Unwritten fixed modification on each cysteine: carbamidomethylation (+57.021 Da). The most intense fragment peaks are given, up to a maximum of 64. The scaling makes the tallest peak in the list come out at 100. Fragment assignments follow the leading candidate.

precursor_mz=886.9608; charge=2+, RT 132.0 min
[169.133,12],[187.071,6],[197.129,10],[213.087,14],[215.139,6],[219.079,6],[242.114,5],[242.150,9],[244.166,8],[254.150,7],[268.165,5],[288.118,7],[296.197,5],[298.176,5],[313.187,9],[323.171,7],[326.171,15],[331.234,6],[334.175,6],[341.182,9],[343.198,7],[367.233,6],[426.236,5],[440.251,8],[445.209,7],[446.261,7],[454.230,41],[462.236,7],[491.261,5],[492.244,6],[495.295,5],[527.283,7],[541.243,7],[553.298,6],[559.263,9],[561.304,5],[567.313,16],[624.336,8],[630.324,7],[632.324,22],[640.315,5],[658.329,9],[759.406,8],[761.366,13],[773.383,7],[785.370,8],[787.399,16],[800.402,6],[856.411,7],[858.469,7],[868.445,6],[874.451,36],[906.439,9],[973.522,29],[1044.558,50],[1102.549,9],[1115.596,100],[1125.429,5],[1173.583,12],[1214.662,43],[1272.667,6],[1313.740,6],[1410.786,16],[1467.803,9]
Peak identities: 331.234 -> y3+ +AIK | 446.261 -> y4+ +D | 632.324 -> y6+ +GE | 761.366 -> y7+ +E | 874.451 -> y8+ +L | 973.522 -> y9+ +V | 1044.558 -> y10+ +A | 1115.596 -> y11+ +A | 1214.662 -> y12+ +V | 1313.740 -> y13+ +V | 1410.786 -> y14+ +P | 1467.803 -> y15+ +G | 219.079 -> b2+ +MS | 658.329 -> b7+ | 800.402 -> b9+ +AA | 541.243 -> b6-H2O+ | 640.315 -> b7-H2O+ | 630.324 -> a7+ | 169.133 -> int. PV-CO | 187.071 -> int. EG | 197.129 -> int. PV | 242.114 -> int. SGP | 242.150 -> int. VAA | 254.150 -> int. GPV | 296.197 -> int. PVV | 341.182 -> int. SGPV | 367.233 -> int. PVVA
Suggested sequence: MSSGPVVAAVLEGEDAIK (0.99)
Mods: none
Theoretical neutral mass: 1771.9026 Da
Precursor mass error: +2.5 ppm
Cleavages seen: 13 of 17
Protein: Nucleoside diphosphate kinase (ndk, O67528)
Position in protein: 67-84
Species: Aquifex aeolicus

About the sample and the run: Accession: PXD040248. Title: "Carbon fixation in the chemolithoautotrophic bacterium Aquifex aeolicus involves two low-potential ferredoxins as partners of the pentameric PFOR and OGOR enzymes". Organism: Aquifex aeolicus. Sample conditions: strain: VF5; material: cells; medium: SME mineral medium with thiosulfate under H2/CO2; time: late exponential phase; extract: total protein extract (5% SDS), S-Trap digestion. The enzyme used for digestion was trypsin. These are HCD spectra acquired on Q Exactive.